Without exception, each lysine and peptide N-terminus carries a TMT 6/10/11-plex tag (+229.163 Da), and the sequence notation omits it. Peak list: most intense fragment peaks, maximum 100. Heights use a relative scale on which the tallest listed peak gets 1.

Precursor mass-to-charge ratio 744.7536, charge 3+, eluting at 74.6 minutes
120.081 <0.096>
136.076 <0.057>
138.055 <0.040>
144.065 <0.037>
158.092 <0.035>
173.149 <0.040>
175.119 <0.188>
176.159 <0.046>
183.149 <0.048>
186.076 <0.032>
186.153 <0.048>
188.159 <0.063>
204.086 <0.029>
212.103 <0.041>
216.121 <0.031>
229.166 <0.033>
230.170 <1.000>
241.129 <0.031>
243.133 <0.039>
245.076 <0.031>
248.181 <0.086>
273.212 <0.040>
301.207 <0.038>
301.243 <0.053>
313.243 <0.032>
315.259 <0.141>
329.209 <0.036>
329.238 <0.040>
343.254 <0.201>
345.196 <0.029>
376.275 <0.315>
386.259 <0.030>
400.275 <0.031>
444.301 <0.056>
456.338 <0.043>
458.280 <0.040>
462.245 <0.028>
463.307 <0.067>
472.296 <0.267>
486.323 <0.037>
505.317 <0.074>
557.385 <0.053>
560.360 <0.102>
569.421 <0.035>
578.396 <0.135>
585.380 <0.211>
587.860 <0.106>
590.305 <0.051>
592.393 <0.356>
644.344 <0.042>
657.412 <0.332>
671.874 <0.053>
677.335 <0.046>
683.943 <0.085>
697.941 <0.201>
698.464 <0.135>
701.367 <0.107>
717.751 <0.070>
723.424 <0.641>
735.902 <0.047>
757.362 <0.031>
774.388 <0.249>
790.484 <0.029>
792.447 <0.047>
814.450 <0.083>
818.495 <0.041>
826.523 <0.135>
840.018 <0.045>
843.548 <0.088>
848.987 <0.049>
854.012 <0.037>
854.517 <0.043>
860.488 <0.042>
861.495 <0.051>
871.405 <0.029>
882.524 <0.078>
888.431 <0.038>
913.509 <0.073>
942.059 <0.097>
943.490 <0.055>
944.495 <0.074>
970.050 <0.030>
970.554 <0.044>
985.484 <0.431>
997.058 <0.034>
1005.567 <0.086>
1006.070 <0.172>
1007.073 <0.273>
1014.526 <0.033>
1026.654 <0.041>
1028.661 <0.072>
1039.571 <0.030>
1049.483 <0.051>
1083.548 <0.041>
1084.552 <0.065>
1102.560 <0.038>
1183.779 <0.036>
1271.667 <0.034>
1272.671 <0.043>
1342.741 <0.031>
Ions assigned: 175.119 = y1 +R, 1049.483 = y10, 343.254 = b1 +I, 472.296 = b2 +E, 585.380 = b3 +L, 698.464 = b4 +I, 826.523 = b5 +Q, 1183.779 = b6 +K, 592.393 = b6^2, 697.941 = b8^2 +PN, 818.495 = b11^2 +PSG, 854.012 = b12^2 +A, 882.524 = b13^2 +G, 158.092 = y1-NH3, 462.245 = y4-CH4SO, 590.305 = y6-CH4SO, 677.335 = y7-CH4SO, 774.388 = y8-CH4SO, 888.431 = y9-CH4SO, 985.484 = y10-CH4SO, 1342.741 = y11-CH4SO, 315.259 = a1, 444.301 = a2, 557.385 = a3, 723.424 = p-CH4SO^3, 120.081 = immonium F, 230.170 = intact tag, 854.517 = b12^2+i
Rank 1: IELIQKPNPSGAGFM(ox)R
Match confidence: 90%
Modified residues: oxidation on M15
Formula: C94[13C]8H168N24[15N]2O27S
Error: -5.0 ppm
Explained intensity: 52%
Backbone bonds with an ion: 11 of 15
Measured neutral mass: 2231.239 Da

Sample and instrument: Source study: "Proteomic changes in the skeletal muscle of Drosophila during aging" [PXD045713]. The sample was obtained from Drosophila melanogaster. Sample conditions: run type: fraction series; strain: w1118; material: thorax (skeletal muscle), male; mixed conditions: age 1 week and 8 weeks; fraction: 10. Enzymatic digestion was performed using trypsin. Instrument: Orbitrap Fusion; fragmentation: HCD.